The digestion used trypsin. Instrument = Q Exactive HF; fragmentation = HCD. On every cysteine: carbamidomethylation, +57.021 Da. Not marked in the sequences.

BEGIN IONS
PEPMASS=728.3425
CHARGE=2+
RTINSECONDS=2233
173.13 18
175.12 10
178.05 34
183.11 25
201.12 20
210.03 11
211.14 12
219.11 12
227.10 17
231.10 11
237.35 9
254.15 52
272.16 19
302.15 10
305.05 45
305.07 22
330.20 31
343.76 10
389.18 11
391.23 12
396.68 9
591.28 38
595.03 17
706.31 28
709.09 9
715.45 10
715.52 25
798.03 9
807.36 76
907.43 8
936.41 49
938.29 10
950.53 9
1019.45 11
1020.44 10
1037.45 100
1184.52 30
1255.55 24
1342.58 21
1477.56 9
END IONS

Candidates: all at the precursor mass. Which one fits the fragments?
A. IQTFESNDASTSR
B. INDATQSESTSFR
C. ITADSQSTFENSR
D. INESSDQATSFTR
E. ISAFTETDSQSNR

Result: E, ISAFTETDSQSNR. Series b and y, matched ions: 2 for A, 2 for B, 2 for C, 2 for D and 11 for E.

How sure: 99%
Assigned peaks:
173.13 → a2
175.12 → y1
183.11 → b2-H2O
201.12 → b2
219.11 → AF internal
231.10 → TE internal
254.15 → b3-H2O
272.16 → b3
591.28 → y5
706.31 → y6
807.36 → y7
936.41 → y8
1019.45 → y9-H2O
1020.44 → y9-NH3
1037.45 → y9
1184.52 → y10
1255.55 → y11
1342.58 → y12